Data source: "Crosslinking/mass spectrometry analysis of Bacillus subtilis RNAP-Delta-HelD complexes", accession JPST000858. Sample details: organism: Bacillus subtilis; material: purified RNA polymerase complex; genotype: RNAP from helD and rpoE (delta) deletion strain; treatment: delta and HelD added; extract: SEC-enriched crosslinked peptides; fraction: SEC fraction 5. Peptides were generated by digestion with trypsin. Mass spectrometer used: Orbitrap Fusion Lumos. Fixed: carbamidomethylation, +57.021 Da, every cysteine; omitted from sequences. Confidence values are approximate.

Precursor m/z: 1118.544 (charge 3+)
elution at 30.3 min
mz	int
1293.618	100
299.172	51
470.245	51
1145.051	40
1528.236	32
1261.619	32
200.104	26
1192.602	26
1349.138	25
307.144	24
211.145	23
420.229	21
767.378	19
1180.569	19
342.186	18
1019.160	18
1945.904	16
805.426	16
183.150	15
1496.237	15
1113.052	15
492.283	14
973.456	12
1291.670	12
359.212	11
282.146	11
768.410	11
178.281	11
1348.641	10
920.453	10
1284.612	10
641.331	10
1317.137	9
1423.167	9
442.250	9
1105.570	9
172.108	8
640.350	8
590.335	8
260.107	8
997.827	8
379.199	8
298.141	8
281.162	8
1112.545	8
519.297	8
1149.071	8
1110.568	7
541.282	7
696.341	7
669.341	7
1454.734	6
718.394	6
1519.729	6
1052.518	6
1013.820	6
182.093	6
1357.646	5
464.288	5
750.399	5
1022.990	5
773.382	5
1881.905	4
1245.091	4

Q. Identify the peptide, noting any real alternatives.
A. QAVPLMQPEAPFVGTGM[Oxidation]EYVSGKDSGAAVICK [confident, 99%]

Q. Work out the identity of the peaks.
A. 172.11 a2 | 182.09 b2-H2O | 183.15 internal-PL-CO | 200.10 b2 | 211.15 internal-PL | 260.11 internal-MQ | 281.16 b3-H2O | 282.15 b3-NH3 | 298.14 internal-PEA | 299.17 b3 | 307.14 y2 | 342.19 internal-PLM | 379.20 b4-NH3 | 420.23 y3 | 470.25 internal-PLMQ | 492.28 b5-NH3 | 519.30 y4 | 590.34 y5 | 640.35 b6 | 641.33 internal-PEAPFV | 696.34 internal-PLMQPE | 718.39 y7 | 750.40 b7-H2O | 768.41 b7 | 805.43 y8 | 920.45 y9 | 973.46 y19++ | 1019.16 y29+++ | 1022.99 y20++ | 1105.57 y11 | 1112.55 parent-H2O+++ | 1113.05 y22-CH4SO++ | 1145.05 y22++ | 1180.57 y23++ | 1192.60 y12 | 1245.09 y24++ | 1261.62 y25-CH4SO++ | 1284.61 y25-H2O++ | 1291.67 y13 | 1293.62 y25++ | 1348.64 y26-H2O++ | 1349.14 y26-NH3++ | 1357.65 y26++ | 1423.17 y27++ | 1454.73 y14 | 1496.24 y29-CH4SO++ | 1519.73 y29-NH3++ | 1528.24 y29++ | 1881.91 b18-H2O | 1945.90 y19